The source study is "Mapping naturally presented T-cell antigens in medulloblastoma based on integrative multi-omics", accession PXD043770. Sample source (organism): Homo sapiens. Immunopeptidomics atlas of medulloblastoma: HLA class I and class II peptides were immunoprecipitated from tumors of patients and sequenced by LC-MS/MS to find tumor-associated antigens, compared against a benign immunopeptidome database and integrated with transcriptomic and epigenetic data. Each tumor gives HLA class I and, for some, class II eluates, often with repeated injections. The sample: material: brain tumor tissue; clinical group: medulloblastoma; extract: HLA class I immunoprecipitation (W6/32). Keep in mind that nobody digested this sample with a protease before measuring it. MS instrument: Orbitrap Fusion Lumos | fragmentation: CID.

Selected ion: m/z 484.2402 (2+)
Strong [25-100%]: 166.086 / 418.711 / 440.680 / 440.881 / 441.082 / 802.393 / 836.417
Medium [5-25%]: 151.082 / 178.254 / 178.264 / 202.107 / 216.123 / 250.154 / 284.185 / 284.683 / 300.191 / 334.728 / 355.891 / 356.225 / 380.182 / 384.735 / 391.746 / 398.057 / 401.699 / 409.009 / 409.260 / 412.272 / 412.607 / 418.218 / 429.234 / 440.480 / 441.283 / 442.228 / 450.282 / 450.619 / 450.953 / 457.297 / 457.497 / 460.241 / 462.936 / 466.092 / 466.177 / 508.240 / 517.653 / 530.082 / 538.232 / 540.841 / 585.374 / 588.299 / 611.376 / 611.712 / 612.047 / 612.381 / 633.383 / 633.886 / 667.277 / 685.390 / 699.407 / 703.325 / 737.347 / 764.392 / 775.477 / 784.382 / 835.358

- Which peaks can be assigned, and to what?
  y1 = 166.086, y3 = 380.182, y4 = 508.240, b5 = 460.241, b6 = 588.299, b7 = 703.325, b8 = 802.393, b5-18 = 442.228, b8-18 = 784.382

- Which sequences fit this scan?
  TATSVQDVF
ID confidence: near certain

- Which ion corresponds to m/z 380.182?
  Identity of m/z 380.182: y3 - the last 3 residues (DVF), charge 1+.

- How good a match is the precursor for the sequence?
  The deviation from the calculated m/z of 484.2402 is 0.0 ppm.

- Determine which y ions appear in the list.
  y1, y3 and y4.